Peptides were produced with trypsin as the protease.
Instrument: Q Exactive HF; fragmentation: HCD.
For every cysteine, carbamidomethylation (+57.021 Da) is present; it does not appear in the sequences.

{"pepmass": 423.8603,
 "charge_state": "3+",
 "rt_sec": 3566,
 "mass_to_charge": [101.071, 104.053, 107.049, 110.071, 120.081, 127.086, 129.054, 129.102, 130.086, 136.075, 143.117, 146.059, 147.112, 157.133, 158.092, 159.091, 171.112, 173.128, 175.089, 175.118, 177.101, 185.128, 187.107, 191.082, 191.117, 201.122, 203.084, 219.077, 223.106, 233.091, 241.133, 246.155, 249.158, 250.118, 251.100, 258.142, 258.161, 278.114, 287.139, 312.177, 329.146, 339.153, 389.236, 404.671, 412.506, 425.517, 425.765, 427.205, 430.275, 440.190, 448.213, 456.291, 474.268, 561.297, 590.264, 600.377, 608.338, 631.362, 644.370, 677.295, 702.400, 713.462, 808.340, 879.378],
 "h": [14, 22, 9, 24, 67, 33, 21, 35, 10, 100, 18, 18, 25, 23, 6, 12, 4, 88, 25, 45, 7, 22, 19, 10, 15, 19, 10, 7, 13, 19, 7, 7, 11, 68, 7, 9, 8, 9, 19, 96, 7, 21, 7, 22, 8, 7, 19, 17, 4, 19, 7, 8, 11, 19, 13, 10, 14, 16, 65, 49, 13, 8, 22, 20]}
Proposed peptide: NYLAMSYDHR [confident]
Error: -1.4 ppm; Peptide ends: one end was not made by the enzyme; Order not fixed by the main ion series: N1-Y2
Ions assigned:
- 104.053: imm. M
- 110.071: imm. H
- 136.075: imm. Y
- 158.092: y1-NH3
- 175.118: y1
- 250.118: a2
- 278.114: b2
- 312.177: y2
- 339.153: y5++
- 404.671: y6++
- 427.205: y3
- 440.190: y7++
- 590.264: y4
- 677.295: y5
- 808.340: y6
- 879.378: y7